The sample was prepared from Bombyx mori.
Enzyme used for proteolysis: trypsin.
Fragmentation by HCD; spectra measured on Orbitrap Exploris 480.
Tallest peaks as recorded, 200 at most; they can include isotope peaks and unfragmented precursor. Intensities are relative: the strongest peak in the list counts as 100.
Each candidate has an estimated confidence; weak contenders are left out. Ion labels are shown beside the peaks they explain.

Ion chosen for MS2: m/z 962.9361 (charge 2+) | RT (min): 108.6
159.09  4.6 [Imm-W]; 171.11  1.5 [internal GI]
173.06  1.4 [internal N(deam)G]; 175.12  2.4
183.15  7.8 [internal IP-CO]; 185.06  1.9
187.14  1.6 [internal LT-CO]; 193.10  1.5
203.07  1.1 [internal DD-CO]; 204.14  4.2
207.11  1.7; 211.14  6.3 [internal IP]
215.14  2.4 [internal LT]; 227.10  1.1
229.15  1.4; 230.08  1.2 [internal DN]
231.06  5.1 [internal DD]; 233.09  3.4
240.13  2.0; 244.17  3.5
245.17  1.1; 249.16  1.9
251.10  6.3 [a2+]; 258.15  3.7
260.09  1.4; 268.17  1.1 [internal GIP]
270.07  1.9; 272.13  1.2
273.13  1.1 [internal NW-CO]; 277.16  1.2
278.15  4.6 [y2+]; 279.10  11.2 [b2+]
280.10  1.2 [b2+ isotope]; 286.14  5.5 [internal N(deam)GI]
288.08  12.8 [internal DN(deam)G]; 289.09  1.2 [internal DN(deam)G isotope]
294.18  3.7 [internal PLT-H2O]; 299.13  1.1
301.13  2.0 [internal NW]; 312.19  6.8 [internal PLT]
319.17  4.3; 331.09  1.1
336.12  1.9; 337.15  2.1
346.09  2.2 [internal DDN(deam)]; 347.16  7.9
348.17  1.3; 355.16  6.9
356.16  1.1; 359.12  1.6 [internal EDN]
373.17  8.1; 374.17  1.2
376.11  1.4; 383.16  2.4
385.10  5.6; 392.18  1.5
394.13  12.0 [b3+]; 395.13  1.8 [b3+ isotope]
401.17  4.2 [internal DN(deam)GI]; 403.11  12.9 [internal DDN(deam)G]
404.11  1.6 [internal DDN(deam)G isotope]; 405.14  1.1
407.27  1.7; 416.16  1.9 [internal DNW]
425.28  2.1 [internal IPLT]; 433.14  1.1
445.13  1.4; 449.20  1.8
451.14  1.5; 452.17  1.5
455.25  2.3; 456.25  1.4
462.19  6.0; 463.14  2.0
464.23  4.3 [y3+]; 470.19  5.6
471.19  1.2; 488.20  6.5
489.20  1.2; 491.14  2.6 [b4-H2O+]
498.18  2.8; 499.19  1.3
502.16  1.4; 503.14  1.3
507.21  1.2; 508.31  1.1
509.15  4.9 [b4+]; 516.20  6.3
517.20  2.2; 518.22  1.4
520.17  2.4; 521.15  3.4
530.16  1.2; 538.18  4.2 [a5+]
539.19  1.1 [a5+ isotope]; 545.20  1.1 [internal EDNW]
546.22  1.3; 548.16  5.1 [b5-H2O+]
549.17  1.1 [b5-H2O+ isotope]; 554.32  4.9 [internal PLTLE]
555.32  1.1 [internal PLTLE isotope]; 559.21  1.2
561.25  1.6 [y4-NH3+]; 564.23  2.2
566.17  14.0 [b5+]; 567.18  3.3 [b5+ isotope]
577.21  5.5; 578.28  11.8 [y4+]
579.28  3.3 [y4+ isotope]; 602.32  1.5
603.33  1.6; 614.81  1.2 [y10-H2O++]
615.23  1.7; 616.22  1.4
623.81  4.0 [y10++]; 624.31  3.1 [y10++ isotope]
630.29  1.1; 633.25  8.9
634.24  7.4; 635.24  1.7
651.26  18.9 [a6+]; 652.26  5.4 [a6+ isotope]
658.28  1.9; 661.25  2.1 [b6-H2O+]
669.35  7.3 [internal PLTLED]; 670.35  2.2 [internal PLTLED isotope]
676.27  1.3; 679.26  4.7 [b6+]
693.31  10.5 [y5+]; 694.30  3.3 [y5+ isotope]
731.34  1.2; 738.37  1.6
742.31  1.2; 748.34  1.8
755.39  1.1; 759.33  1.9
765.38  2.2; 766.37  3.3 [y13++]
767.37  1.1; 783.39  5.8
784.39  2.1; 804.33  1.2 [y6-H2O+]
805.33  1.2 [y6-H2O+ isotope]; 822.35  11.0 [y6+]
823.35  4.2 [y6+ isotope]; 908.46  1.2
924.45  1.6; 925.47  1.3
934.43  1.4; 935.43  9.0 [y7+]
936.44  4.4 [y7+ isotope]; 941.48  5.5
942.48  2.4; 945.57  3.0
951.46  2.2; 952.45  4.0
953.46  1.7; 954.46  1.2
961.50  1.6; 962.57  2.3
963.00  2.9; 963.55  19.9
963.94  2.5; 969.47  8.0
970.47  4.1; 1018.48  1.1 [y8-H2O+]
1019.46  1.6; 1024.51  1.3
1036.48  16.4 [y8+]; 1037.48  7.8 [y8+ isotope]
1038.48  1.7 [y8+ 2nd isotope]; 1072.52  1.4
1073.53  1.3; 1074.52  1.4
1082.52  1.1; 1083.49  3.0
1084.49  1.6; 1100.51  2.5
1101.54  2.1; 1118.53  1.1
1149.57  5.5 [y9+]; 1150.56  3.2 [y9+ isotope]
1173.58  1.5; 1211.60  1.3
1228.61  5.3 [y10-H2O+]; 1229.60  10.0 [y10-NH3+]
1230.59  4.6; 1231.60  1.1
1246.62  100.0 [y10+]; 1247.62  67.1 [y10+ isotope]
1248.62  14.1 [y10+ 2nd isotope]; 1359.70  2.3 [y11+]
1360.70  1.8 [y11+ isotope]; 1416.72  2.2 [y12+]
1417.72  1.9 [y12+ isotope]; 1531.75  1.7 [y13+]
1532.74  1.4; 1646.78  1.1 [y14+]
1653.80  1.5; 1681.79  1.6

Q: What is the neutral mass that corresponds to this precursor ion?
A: The expression (m/z − 1.00728) × 2 evaluates to 1923.858 Da.

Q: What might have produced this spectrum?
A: YDDN(deam)GIPLTLEDNWMK (99%)

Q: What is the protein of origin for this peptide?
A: Sex-specific storage-protein 2 (SP2, P20613), residues 533 to 548 (not unique: other genes encoding it, 1).